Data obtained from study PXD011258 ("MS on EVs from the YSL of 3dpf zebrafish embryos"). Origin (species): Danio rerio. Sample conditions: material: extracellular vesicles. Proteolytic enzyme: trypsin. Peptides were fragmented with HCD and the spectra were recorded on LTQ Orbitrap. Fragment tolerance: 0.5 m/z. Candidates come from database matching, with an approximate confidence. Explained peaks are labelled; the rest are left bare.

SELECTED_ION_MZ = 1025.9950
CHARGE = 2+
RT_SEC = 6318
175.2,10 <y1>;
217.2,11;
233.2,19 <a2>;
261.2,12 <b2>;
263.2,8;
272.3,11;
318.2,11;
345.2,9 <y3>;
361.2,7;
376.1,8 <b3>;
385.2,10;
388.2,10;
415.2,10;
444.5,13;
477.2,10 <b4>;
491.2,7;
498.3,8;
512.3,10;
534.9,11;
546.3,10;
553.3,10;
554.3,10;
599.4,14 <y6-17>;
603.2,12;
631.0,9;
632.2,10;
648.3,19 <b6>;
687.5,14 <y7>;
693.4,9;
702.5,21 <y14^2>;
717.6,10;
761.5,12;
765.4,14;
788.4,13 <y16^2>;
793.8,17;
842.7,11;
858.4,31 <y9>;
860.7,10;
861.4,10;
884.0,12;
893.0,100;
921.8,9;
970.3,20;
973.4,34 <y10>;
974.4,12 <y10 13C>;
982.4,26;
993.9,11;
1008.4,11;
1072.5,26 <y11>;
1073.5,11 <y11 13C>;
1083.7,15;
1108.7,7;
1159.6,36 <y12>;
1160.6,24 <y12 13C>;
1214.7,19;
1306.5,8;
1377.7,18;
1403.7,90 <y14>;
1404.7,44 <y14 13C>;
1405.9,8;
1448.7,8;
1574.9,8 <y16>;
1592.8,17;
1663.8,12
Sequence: IFDTGNPFSVDGNAGDVLGR
Posterior probability: 99%
Other contenders: none in contention
Precursor error: -0.1 ppm; Explained intensity: 44%; Cleavages seen: 11 of 19; Source protein: Uncharacterized protein LOC570656 precursor (adam9b, A9JSX7); Location: 255-274; Stretches of unproven order: I1-F2, G5-N6, P7-F8, G12-N13, A14-V17, L18-G19